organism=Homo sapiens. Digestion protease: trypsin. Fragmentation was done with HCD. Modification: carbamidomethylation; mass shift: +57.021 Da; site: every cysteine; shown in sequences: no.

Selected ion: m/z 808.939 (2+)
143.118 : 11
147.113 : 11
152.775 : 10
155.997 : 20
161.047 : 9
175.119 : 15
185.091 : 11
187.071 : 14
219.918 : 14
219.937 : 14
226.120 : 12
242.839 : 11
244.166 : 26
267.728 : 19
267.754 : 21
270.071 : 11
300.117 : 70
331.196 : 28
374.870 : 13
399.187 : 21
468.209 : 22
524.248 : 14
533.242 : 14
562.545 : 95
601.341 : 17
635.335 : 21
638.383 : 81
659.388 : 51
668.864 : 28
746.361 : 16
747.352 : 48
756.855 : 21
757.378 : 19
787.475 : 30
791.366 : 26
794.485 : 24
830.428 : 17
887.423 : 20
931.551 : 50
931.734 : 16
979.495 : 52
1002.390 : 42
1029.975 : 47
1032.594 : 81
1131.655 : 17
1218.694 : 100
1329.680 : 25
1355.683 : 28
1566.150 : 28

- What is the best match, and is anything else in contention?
  [+42.0106]-AADVSVTHRPPLSPK (99%)

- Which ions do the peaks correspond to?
  1218.69 -> y_11 | 638.38 -> y_6 | 1032.59 -> y_9 | 300.12 -> b_3 | 979.50 -> b_9 | 659.39 -> y_12++ | 931.55 -> y_8 | 1355.68 -> b_13-H2O | 331.20 -> y_3 | 244.17 -> y_2 | 794.49 -> y_7 | 468.21 -> b_5-H2O | 399.19 -> b_4 | 635.34 -> b_12-NH3++ | 1131.66 -> y_10 | 601.34 -> y_11-NH3++ | 187.07 -> int. AD | 147.11 -> y_1 | 185.09 -> b_2